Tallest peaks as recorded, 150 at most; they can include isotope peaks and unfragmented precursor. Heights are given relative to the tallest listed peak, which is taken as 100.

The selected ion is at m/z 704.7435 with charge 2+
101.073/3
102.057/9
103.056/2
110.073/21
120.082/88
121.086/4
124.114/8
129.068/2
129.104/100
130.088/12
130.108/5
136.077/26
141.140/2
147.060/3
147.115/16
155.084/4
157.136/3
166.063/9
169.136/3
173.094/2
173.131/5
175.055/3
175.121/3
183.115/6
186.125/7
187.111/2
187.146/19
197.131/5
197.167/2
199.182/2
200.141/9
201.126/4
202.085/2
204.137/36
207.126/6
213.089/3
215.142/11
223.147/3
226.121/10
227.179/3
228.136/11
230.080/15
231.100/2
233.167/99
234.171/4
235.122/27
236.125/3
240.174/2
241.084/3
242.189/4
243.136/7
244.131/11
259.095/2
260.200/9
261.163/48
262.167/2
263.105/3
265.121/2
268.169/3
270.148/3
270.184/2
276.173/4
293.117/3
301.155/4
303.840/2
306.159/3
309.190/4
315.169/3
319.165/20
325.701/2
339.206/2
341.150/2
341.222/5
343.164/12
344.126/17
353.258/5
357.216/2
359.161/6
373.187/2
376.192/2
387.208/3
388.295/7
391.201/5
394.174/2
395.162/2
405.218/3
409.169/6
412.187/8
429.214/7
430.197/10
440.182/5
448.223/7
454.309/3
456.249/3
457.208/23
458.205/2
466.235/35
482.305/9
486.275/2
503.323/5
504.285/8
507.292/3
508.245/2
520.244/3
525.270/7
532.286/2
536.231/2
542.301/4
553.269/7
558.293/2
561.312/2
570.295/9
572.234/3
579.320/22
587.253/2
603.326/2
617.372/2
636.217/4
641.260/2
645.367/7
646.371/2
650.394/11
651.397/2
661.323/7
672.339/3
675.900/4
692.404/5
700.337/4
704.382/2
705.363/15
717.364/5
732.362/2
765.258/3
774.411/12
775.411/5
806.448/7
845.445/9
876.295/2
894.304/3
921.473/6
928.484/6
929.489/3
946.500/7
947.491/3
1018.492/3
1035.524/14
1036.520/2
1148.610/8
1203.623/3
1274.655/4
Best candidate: ET[Phospho]Y[Phospho]EM[Oxidation]LFDGK
Confidence in the match: 0.99
Calculated monoisotopic mass: 1407.4707 Da
Matched intensity: 33%
Observed mass: 1407.472 Da
Order not shown by the fragments: E1-M5
Peaks accounted for: 147.12 [y1+], 204.14 [y2+], 319.17 [y3+], 466.24 [y4+], 579.32 [y5+], 129.10 [y1-H2O+], 130.09 [y1-NH3+], 186.13 [y2-H2O+], 187.11 [y2-NH3+], 301.16 [y3-H2O+], 448.22 [y4-H2O+], 561.31 [y5-H2O+], 213.09 [b2-H3PO4+], 102.06 [a1+], 376.19 [int. LFD], 120.08 [imm. F], 136.08 [imm. Y], 121.09 [imm. F M+1], 130.11 [y1-H2O+ M+1]

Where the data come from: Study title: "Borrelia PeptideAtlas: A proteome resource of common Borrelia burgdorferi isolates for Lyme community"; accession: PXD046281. The sample was prepared from Borreliella burgdorferi. Sample details: strain: B31; time: stationary phase; method: Q Exactive.